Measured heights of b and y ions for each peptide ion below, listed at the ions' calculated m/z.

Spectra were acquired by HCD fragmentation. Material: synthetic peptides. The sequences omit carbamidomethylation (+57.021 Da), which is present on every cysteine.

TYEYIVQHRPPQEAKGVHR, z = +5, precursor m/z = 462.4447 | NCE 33
175.119:92 y1
265.118:100 b2
312.178:32 y2
425.574:15 y11³⁺
462.754:45 y8²⁺
468.268:59 y4
471.260:54 y12³⁺
511.281:16 y9²⁺
513.947:24 y13³⁺
546.969:50 y14³⁺
559.807:39 y10²⁺
584.664:27 y15³⁺
644.328:11 b10²⁺
667.400:12 y6
706.387:71 y12²⁺
770.416:48 y13²⁺
819.950:33 y14²⁺
1118.607:19 y10

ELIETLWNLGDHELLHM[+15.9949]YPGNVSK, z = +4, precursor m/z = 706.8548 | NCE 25
147.113:2 y1
234.145:3 y2
243.134:62 b2
356.218:8 b3
456.218:2 y8²⁺
485.261:4 b4
524.748:5 y9²⁺
552.600:1 y14³⁺
571.607:5 y15³⁺
581.290:1 y10²⁺
586.308:3 b5
601.330:4 y6
609.302:7 y16³⁺
637.832:2 y11²⁺
647.316:22 y17³⁺
699.392:1 b6
702.353:6 y12²⁺
709.342:73 y18³⁺
747.037:45 y19³⁺
764.394:3 y7
770.882:2 y13²⁺
780.720:96 y20³⁺
823.734:100 y21³⁺
828.396:2 y14²⁺
856.907:13 y15²⁺
861.428:51 y22³⁺
899.123:1 y23³⁺
911.429:2 y8
913.449:5 y16²⁺
970.470:9 y17²⁺
999.515:1 b8
1063.510:7 y18²⁺
1120.052:1 y19²⁺
1170.576:2 y20²⁺

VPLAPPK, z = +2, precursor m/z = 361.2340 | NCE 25
147.113:2 y1
197.128:4 b2
206.631:1 y4²⁺
244.166:2 y2
263.173:1 y5²⁺
310.213:1 b3
311.700:100 y6²⁺
341.218:25 y3
381.250:1 b4
412.255:14 y4
478.302:1 b5
525.340:11 y5
575.355:1 b6
622.392:14 y6

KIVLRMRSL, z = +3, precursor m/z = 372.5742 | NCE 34
132.102:4 y1
219.134:2 y2
242.186:1 b2
331.692:2 y5²⁺
371.244:1 b6²⁺
375.235:1 y3
388.234:4 y6²⁺
437.768:100 y7²⁺
494.310:95 y8²⁺
506.276:3 y4
662.377:1 y5
775.461:1 y6

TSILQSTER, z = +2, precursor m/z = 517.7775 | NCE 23
175.119:3 y1
189.087:29 b2
302.171:34 b3
304.162:3 y2
310.654:3 y5²⁺
367.196:7 y6²⁺
405.209:8 y3
415.255:17 b4
423.738:26 y7²⁺
467.254:6 y8²⁺
492.241:50 y4
543.314:6 b5
620.300:93 y5
630.346:1 b6
733.384:100 y6
846.468:38 y7
860.436:1 b8
933.500:5 y8

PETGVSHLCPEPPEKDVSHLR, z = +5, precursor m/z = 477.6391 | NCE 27
175.119:6 y1
213.135:3 y3²⁺
227.103:40 b2
256.651:3 y4²⁺
288.203:8 y2
306.185:7 y5²⁺
328.150:4 b3
354.669:10 b7²⁺
360.865:5 y9³⁺
363.698:2 y6²⁺
385.172:1 b4
393.216:95 y10³⁺
411.211:6 b8²⁺
425.262:8 y3
427.746:8 y7²⁺
468.581:13 y12³⁺
484.240:3 b5
491.227:74 b9²⁺
512.294:8 y4
521.924:8 y13³⁺
539.753:5 b10²⁺
540.793:74 y9²⁺
571.272:3 b6
589.320:100 y10²⁺
591.942:6 b16³⁺
604.274:33 b11²⁺
611.362:4 y5
634.316:8 y16³⁺
652.801:2 b12²⁺
667.339:4 y17³⁺
686.346:11 y18³⁺
702.367:10 y12²⁺
708.331:3 b7
726.389:6 y6
782.383:2 y13²⁺
821.415:1 b8
854.484:3 y7
981.446:6 b9
983.527:1 y8
1177.632:1 y10

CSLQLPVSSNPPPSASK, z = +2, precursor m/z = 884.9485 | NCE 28
147.113:1 y1
234.145:3 y2
248.070:9 b2
305.182:2 y3
361.154:14 b3
489.213:27 b4
586.320:11 y6
602.297:28 b5
640.846:2 y13²⁺
683.372:50 y7
699.349:1 b6
761.417:1 y15²⁺
797.415:5 y8
798.418:4 b7
884.447:23 y9
885.450:37 b8
971.479:12 y10
972.482:4 b9
1070.548:4 y11
1086.525:3 b10
1167.600:100 y12
1280.684:16 y13
1408.743:3 y14

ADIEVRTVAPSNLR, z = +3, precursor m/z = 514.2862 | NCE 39
175.119:34 y1
187.071:27 b2
288.203:6 y2
293.669:29 y5²⁺
300.155:4 b3
329.188:1 y6²⁺
342.687:2 b6²⁺
402.246:8 y3
429.198:3 b4
429.246:2 y8²⁺
489.278:37 y4
507.296:12 y9²⁺
556.830:99 y10²⁺
570.306:3 b11²⁺
586.331:97 y5
621.352:100 y11²⁺
657.368:46 y6
677.894:80 y12²⁺
684.367:6 b6
735.407:44 y13²⁺
756.436:14 y7
785.415:10 b7
857.484:21 y8
884.484:9 b8
955.521:6 b9

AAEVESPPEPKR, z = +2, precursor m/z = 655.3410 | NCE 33
143.081:33 b2
175.119:8 y1
272.124:62 b3
362.211:20 y6²⁺
371.193:14 b4
400.267:23 y3
405.727:8 y7²⁺
470.248:2 y8²⁺
500.235:7 b5
519.783:7 y9²⁺
529.309:2 y4
568.285:1 b11²⁺
584.304:8 y10²⁺
587.267:4 b6
619.822:3 y11²⁺
626.362:20 y5
684.320:1 b7
723.415:100 y6
810.447:74 y7
910.415:2 b9
939.489:73 y8
1038.558:24 y9
1167.600:6 y10

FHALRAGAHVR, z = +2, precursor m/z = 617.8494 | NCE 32
175.119:100 y1
274.187:6 y2
285.135:81 b2
356.172:31 b3
469.256:7 b4
475.786:9 y9²⁺
481.259:41 b9²⁺
530.794:16 b10²⁺
539.305:21 y5
544.315:6 y10²⁺
610.342:33 y6
625.357:7 b5
824.453:18 b8
961.511:22 b9
1060.580:39 b10

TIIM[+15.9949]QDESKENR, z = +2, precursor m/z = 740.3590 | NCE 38
175.119:23 y1
215.139:100 b2
289.162:49 y2
328.223:17 b3
418.204:20 y3
546.299:14 y4
576.751:23 y9²⁺
633.331:41 y5
762.374:60 y6
877.401:64 y7
1005.460:64 y8
1152.495:15 y9
1265.579:9 y10

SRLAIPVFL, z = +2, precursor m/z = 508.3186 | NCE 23
132.102:24 y1
279.170:61 y2
319.703:26 b6²⁺
369.237:8 b7²⁺
442.771:24 b8²⁺
475.292:13 y4
541.346:29 b5
737.467:100 b7
884.535:37 b8